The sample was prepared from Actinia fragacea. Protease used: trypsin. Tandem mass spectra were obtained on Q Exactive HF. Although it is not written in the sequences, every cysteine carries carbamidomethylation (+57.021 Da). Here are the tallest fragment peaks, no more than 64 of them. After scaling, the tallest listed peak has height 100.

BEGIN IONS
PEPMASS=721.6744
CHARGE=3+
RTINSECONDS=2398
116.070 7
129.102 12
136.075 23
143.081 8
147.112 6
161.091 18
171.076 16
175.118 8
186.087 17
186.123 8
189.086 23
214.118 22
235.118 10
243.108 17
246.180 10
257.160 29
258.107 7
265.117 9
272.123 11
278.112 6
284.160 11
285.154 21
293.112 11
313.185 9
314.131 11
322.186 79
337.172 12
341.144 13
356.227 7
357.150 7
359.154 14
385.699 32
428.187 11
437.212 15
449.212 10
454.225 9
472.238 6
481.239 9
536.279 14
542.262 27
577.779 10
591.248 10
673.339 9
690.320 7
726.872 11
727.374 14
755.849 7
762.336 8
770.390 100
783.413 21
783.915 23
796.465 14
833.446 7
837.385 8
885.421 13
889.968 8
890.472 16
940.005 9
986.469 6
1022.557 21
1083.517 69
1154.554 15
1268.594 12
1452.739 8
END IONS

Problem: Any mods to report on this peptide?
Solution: The answer is no.

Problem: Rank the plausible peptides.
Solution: TSTSLYNQNAPTDPHVDFR
Confidence in the match: almost certain

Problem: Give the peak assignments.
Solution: immonium Y 136.075; a(2) 161.091; b(2)-H2O 171.076; y(1) 175.118; NA internal 186.087; b(2) 189.086; PH internal 235.118; NQ internal 243.108; b(3)-H2O 272.123; YN internal 278.112; PTD internal 314.131; y(2) 322.186; y(5)++ 337.172; NQN internal 357.150; b(4)-H2O 359.154; y(6)++ 385.699; NQNA internal 428.187; y(3) 437.212; DPHV internal 449.212; b(5)-H2O 472.238; y(4) 536.279; y(9)++ 542.262; y(10)++ 577.779; y(5) 673.339; y(12)-NH3++ 690.320; y(13)++ 755.849; y(6) 770.390; y(14)++ 837.385; y(7) 885.421; y(8) 986.469; y(9) 1083.517; y(10) 1154.554; y(11) 1268.594

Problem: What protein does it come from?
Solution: Amine oxidase (LOC116304360, A0A6P8IS17, Actinia tenebrosa), residues 318 to 336.